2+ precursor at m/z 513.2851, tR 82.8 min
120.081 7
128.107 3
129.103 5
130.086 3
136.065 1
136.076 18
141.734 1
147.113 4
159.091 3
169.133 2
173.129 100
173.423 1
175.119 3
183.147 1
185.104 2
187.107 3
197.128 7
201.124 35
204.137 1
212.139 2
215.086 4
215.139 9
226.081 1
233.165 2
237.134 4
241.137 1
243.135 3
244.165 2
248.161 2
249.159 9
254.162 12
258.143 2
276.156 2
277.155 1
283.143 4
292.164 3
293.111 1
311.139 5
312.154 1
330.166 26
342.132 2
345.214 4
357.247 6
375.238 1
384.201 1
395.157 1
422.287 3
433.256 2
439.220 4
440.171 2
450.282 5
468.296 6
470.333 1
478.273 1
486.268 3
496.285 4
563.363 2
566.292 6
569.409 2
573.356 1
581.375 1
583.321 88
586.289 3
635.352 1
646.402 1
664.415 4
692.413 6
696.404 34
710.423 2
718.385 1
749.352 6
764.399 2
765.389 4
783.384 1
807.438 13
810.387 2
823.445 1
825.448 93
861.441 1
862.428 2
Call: SLELNPPQK (85%)
Mods: none
Molecular formula: C45H76N12O15
Theoretical neutral mass: 1024.5553 Da
Error: +0.3 ppm
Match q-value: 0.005
Explained peaks: 129.103 (y_1-H2O); 130.086 (y_1-NH3); 147.113 (y_1); 173.129 (a_2); 201.124 (b_2); 215.139 (int. LE-CO); 243.135 (int. LE); 258.143 (y_2-NH3); 292.164 (y_5++); 312.154 (b_3-H2O); 330.166 (b_3); 566.292 (y_5-NH3); 583.321 (y_5); 696.404 (y_6); 807.438 (y_7-H2O); 825.448 (y_7); 861.441 (b_8-H2O); 862.428 (b_8-NH3)

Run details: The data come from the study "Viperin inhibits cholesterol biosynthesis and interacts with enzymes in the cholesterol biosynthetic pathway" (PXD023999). The sample was sourced from Homo sapiens. Experimental condition: strain: HEK293T; material: cells; genotype: 3x-FLAG-viperin overexpression; treatment: anti-FLAG pull-down; extract: anti-FLAG immunoprecipitation. Enzymatic digestion was performed using trypsin. Fragmentation was carried out by HCD, with Orbitrap Fusion as the instrument.